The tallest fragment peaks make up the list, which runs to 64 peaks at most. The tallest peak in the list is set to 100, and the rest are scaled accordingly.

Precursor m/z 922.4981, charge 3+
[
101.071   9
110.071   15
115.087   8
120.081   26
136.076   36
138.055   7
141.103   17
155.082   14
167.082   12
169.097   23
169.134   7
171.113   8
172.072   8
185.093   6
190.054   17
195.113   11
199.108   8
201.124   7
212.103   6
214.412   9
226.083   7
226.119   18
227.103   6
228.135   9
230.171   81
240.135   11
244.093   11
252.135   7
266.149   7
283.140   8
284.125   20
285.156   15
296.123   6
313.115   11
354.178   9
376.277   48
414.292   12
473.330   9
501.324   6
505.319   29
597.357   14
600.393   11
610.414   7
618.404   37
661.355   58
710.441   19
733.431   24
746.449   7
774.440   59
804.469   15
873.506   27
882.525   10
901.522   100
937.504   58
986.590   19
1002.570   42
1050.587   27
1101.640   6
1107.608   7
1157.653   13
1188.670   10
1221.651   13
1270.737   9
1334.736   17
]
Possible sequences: {"[+42.0106]-M[+15.9949]NK[+229.1629]LYIGNLNESVTPADLEK[+229.1629]": "99%"}
PTMs: acetylation on the N-terminus, oxidation on M1, a TMT 6/10/11-plex tag on K3 and a TMT 6/10/11-plex tag on K20; Chemical formula: C116[13C]8H203N27[15N]2O39S; Mass error: +0.1 ppm; Backbone bonds with an ion: 17 of 19; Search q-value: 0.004; Organism: Homo sapiens; Precursor neutral mass: 2764.472 Da; Residues whose order the peaks leave open: N2-K3, N10-E11
Fragment assignments: 376.277 y1 | 505.319 y2 | 618.404 y3 | 733.431 y4 | 804.469 y5 | 901.522 y6 | 1002.570 y7 | 1101.640 y8 | 1188.670 y9 | 190.054 b1 | 661.355 b3 | 774.440 b4 | 937.504 b5 | 1050.587 b6 | 1107.608 b7 | 1221.651 b8 | 1334.736 b9 | 600.393 y3-H2O | 597.357 b3-CH4SO | 710.441 b4-CH4SO | 873.506 b5-CH4SO | 986.590 b6-CH4SO | 1157.653 b8-CH4SO | 1270.737 b9-CH4SO | 746.449 a4 | 141.103 internal PA-CO | 169.097 internal PA | 171.113 internal IG | 172.072 internal GN | 199.108 internal TP | 201.124 internal VT | 226.083 internal NE-H2O | 228.135 internal NL | 244.093 internal NE | 284.125 internal PAD | 285.156 internal IGN | 136.076 imm. Y | 230.171 cleaved tag

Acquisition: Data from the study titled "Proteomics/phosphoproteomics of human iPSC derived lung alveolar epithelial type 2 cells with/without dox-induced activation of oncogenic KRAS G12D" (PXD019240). Taxonomy: Homo sapiens. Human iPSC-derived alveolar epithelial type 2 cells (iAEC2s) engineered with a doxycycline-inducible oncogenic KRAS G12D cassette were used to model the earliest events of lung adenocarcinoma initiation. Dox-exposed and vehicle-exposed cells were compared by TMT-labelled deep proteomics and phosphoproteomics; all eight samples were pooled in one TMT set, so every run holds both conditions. The sample: strain: iPSC line with NKX2-1 GFP and SFTPC tdTomato reporters; material: iPSC-derived alveolar epithelial type 2 cells; genotype: doxycycline-inducible KRAS G12D in AAVS1; extract: phosphopeptide enrichment; tmt mix: doxycycline vs vehicle. Digested with trypsin. These spectra were measured on Q Exactive HF-X. Note that fragments of known charge are reported as if singly charged.